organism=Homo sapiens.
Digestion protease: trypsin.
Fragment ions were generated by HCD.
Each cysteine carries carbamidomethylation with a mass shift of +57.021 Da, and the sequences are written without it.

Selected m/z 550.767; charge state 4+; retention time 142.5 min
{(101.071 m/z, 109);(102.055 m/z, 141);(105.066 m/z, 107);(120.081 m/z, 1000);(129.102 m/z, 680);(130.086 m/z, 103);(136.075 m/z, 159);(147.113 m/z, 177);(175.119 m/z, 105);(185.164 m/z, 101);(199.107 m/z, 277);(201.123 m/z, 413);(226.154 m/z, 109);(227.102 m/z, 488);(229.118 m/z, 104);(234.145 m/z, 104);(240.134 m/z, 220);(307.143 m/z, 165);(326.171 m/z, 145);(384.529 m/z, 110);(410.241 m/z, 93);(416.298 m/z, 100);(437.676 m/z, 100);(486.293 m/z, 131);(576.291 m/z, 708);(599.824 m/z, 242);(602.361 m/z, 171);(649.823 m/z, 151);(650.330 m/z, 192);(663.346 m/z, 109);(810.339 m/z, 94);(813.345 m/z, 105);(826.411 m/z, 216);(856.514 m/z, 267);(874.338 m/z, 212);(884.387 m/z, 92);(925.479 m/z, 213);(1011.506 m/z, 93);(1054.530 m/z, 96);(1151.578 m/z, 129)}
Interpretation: EKLGCQDAFPEVYDKICK
Assignment confidence: 90%
Monoisotopic mass: 2199.0340 Da
Matched intensity: 76%
Bond coverage: 8 of 17
Protein: Delta(24)-sterol reductase (DHCR24, Q15392)
Location: 495-512
Protein's organism: Homo sapiens
Observed mass: 2199.039 Da
Interpreted peaks: y1 = 147.113 | y2 = 307.143 | y5 = 663.346 | y6 = 826.411 | y7 = 925.479 | y8 = 1054.530 | y9 = 1151.578 | y9^2 = 576.291 | y9^3 = 384.529 | y10^2 = 649.823 | y1-18 = 129.102 | y1-17 = 130.086 | b2-18 = 240.134 | b4-18 = 410.241 | b8-18 = 884.387 | a1 = 102.055 | int(PE-28) = 199.107 | int(EV-28) = 201.123 | int(PE) = 227.102 | int(EV) = 229.118 | int(PEV) = 326.171 | Q immonium = 101.071 | F immonium = 120.081 | Y immonium = 136.075 | y10^2 iso1 = 650.330